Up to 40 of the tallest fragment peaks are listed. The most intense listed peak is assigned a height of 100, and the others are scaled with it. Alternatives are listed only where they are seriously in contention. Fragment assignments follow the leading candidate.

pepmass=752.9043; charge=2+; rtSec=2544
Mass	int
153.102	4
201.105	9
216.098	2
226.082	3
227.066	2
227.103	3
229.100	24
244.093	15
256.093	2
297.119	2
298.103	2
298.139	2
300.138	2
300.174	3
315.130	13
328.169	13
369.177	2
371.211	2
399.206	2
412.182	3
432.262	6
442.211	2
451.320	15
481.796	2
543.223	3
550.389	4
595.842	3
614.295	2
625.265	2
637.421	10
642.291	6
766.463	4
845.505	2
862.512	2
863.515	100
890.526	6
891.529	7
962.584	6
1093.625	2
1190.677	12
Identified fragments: y_1 +K[+304.2071] at 451.320, y_2 +V at 550.389, y_3 +S at 637.421, y_4 +E at 766.463, y_5 +P at 863.515, y_5^2 at 432.262, y_6 +V at 962.584, y_6^2 at 481.796, y_7 +M at 1093.625, y_8 +P at 1190.677, y_8^2 at 595.842, b_2 +NE at 244.093, b_3 +A at 315.130, b_4 +P at 412.182, b_5 +M at 543.223, b_6 +V at 642.291, y_5-H2O at 845.505, b_2-H2O at 226.082, b_2-NH3 at 227.066, b_3-H2O at 297.119, b_3-NH3 at 298.103, b_6-NH3 at 625.265, a_2 at 216.098, a_6 at 614.295, int(PM-CO) at 201.105, int(PE) at 227.103, int(PM) at 229.100, int(EAP) at 298.139, int(APM) at 300.138, int(PMV) at 328.169, int(APMV) at 399.206
Rank 1: NEAPMVPESVK[+304.2071]
Assignment confidence: high, 99%
Modified residues: a TMTpro tag on K11
Precursor mass error: +0.8 ppm
Backbone bonds with an ion: 9 of 10
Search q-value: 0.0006
Protein match: Microtubule-associated protein 6 (Map6, Q7TSJ2)
Protein positions: 751-761
Protein's organism: Mus musculus
Neutral mass: 1503.794 Da
Stretches of unproven order: N1-E2

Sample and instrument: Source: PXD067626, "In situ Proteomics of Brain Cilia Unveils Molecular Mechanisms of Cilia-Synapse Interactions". Origin (species): Mus musculus. Sample details: extract: streptavidin-enriched biotinylated proteins; fraction: fraction 2. Proteolysis was carried out with trypsin. Fragmentation = HCD.